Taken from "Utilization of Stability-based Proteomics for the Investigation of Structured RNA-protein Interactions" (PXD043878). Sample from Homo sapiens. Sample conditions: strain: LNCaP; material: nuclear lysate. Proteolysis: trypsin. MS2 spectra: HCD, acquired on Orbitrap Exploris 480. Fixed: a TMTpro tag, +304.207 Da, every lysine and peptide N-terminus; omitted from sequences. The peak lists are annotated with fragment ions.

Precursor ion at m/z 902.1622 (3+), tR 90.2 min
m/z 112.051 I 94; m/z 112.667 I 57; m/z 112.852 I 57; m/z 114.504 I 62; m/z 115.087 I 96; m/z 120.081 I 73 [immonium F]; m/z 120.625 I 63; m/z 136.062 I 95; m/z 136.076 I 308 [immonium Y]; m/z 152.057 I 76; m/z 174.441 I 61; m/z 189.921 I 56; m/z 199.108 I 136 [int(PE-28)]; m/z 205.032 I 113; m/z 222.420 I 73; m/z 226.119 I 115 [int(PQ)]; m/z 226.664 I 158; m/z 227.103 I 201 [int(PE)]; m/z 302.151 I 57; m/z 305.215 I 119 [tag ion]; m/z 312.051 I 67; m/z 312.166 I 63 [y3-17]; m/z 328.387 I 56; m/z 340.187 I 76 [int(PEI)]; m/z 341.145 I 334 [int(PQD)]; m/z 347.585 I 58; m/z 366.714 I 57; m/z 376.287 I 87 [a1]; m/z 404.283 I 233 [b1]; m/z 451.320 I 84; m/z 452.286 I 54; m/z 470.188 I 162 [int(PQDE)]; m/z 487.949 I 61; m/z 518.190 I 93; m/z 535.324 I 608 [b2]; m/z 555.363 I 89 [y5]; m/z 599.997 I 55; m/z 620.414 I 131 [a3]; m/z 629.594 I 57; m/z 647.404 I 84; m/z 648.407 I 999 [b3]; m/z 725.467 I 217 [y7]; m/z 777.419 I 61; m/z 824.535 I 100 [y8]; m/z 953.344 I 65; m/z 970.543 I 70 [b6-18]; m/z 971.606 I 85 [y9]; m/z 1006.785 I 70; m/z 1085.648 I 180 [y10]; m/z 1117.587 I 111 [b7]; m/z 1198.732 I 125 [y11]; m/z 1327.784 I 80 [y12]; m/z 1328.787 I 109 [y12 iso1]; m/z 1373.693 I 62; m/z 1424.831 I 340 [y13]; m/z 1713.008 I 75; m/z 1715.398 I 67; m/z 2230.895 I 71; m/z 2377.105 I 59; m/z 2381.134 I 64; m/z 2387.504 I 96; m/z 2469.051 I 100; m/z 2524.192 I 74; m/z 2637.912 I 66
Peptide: VMIPQDEYPEINFVGLLIGPR (confidence 99%)
PTMs: only the fixed ones
Molecular formula: C119[13C]7H199N27[15N]2O34S
Calculated mass: 2703.4630 Da
Intensity explained: 65%
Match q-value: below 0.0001
Protein match: Splicing factor 1 (SF1, Q15637)
Location: 140-160
Observed mass: 2703.465 Da
Order not fixed by the main ion series: P4-E7, G15-L16, L17-R21